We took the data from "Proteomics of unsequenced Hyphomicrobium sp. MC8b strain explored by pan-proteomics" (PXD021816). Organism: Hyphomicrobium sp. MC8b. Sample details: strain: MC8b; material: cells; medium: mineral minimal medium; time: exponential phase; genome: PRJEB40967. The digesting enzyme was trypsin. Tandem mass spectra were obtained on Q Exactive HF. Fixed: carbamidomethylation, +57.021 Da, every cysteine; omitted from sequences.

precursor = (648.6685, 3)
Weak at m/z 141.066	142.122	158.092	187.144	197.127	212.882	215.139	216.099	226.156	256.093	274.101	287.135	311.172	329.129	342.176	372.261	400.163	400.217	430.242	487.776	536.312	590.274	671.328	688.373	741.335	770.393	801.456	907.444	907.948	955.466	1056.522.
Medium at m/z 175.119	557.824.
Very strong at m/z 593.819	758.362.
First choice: ITNAVYRRPDPACAPSR - 99%
Molecular formula: C82H134N28O25S
Calculated mass: 1942.9796 Da
Error: +2.1 ppm
Intensity explained: 74%
Source protein: Branched-chain-amino-acid aminotransferase (ilvE, A0A1I7MYP2)
Position in protein: 142-158
Measured neutral mass: 1942.984 Da
Order taken from the database: I1-T2, N3-A4, V5-R8, P11-A12, A14-S16
What each peak is: 158.092: y1-NH3 | 175.119: y1 | 187.144: a2 | 197.127: b2-H2O | 215.139: b2 | 216.099: TN internal | 287.135: TNA internal | 311.172: b3-H2O | 329.129: PAC internal | 342.176: y3-NH3 | 400.163: PACA internal | 400.217: b4 | 430.242: y4 | 487.776: b8^2+ | 536.312: b9^2+ | 590.274: y5 | 593.819: b10^2+ | 741.335: y7-NH3 | 758.362: y7 | 907.444: y16-NH3^2+ | 907.948: y16-NH3^2+ isotope